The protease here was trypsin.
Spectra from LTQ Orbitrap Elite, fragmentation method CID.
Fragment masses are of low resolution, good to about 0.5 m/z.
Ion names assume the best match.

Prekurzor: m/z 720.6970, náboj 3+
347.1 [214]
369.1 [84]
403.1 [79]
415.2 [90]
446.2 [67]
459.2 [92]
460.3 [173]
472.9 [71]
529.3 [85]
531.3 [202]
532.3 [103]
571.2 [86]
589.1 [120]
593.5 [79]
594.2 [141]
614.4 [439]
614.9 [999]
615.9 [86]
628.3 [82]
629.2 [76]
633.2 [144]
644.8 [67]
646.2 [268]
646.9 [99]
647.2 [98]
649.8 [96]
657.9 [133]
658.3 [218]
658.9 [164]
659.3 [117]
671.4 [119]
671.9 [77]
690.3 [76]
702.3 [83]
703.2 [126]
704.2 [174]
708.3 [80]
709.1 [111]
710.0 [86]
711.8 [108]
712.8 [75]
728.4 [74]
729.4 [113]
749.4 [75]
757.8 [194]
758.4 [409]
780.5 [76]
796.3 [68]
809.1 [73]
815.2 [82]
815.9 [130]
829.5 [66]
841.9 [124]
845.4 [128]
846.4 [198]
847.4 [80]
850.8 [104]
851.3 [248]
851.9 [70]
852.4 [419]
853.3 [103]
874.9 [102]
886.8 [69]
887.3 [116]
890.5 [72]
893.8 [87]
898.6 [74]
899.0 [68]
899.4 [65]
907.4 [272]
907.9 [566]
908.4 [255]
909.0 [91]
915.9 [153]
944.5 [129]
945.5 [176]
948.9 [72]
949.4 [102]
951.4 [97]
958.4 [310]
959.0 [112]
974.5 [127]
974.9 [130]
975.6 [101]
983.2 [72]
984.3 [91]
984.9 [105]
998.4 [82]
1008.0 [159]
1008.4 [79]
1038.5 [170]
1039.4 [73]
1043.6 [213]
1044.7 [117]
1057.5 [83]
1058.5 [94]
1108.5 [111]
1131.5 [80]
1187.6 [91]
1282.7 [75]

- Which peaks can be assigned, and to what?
  347.1: y3 +TAR, 460.3: y4 +L, 531.3: y5 +A, 646.2: y6 +D, 845.4: y8 +QA, 974.5: y9 +E, 728.4: b6, 829.5: b7 +T, 415.2: b7(2+), 944.5: b8 +D, 472.9: b8(2+), 1057.5: b9 +L, 529.3: b9(2+), 658.3: b11(2+) +EE, 758.4: b13(2+) +QA, 815.2: b14(2+) +D, 850.8: b15(2+) +A, 907.9: b16(2+) +L, 958.4: b17(2+) +T, 628.3: y6-H2O, 948.9: b17-H2O(2+)

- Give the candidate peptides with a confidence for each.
  RLETEVTDLEEQADALTAR (very strong)

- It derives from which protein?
  Chaperone protein ClpB (clpB, A0A154ILN6, Rhizobium leguminosarum), residues 444 to 462 (shared; other genes: 1).

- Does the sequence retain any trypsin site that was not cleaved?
  Yes, 1; the enzyme did not cut after R1.

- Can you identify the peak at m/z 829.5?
  The ion observed at m/z 829.5 is b7. It represents the first 7 residues (RLETEVT), charge 1+.